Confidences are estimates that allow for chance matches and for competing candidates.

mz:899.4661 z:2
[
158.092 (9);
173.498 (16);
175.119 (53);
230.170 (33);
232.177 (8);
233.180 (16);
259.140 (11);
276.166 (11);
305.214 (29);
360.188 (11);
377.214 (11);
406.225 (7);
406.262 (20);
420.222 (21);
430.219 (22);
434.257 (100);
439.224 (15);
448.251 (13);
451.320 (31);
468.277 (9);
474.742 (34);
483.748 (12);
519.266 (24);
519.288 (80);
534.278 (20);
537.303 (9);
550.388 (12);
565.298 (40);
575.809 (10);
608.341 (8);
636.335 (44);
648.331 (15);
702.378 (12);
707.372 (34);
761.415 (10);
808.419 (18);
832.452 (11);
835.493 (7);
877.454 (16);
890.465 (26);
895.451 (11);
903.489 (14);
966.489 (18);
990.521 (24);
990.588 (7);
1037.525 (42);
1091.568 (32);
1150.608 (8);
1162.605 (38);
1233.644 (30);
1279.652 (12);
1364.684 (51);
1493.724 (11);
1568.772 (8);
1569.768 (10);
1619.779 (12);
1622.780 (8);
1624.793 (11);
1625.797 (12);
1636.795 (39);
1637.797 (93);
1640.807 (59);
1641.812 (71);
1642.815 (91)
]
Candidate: (+304.21)-EMAATSAAIEAATTR
Posterior probability: 99%
Modified residues: a TMTpro tag on the N-terminus
Molecular formula: C68[13C]7H129N19[15N]2O27S
Calculated mass: 1796.9263 Da
Mass error: -4.8 ppm
Bond coverage: 14 of 14
Peaks accounted for: 158.092 (y1-NH3), 175.119 (y1), 259.140 (y2-NH3), 276.166 (y2), 305.214 (intact tag), 360.188 (y3-NH3), 377.214 (y3), 406.262 (a1), 434.257 (b1), 448.251 (y4), 519.288 (y5), 537.303 (a2), 565.298 (b2), 608.341 (a3), 636.335 (b3), 648.331 (y6), 707.372 (b4), 761.415 (y7), 808.419 (b5), 832.452 (y8), 890.465 (parent-H2O++), 895.451 (b6), 903.489 (y9), 966.489 (b7), 990.521 (y10), 1037.525 (b8), 1091.568 (y11), 1150.608 (b9), 1162.605 (y12), 1233.644 (y13), 1279.652 (b10), 1364.684 (y14)

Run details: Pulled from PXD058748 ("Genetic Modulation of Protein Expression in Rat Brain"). organism=Rattus norvegicus. The protease here was trypsin. The spectra come from Orbitrap Fusion, and fragmentation was by HCD.